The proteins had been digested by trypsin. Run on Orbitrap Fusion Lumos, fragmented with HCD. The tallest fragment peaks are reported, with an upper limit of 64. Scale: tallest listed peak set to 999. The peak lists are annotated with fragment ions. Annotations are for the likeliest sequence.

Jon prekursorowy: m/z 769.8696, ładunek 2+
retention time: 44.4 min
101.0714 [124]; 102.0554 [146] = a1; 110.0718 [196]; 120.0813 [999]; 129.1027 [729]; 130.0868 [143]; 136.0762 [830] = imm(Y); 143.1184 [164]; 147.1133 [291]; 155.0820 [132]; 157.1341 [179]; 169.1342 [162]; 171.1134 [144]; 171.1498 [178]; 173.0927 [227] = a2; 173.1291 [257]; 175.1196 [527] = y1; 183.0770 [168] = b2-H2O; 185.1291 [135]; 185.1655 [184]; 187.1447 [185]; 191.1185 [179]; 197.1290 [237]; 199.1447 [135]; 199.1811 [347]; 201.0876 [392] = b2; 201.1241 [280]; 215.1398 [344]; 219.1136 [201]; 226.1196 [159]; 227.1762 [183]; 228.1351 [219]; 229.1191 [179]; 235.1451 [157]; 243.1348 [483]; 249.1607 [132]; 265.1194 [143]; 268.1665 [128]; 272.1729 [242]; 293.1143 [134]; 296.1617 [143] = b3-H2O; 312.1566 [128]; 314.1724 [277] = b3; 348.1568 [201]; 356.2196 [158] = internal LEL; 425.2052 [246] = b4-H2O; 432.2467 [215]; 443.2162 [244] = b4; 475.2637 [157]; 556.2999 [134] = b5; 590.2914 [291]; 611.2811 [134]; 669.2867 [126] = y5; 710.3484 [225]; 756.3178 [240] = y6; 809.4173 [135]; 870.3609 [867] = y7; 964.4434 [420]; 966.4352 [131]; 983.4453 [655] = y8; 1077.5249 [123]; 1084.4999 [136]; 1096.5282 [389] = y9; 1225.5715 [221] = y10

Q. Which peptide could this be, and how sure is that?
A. EALELINSSEYDR (prob. 0.99)

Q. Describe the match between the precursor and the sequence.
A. From the calculated m/z, 769.8703, an error of -0.9 ppm follows.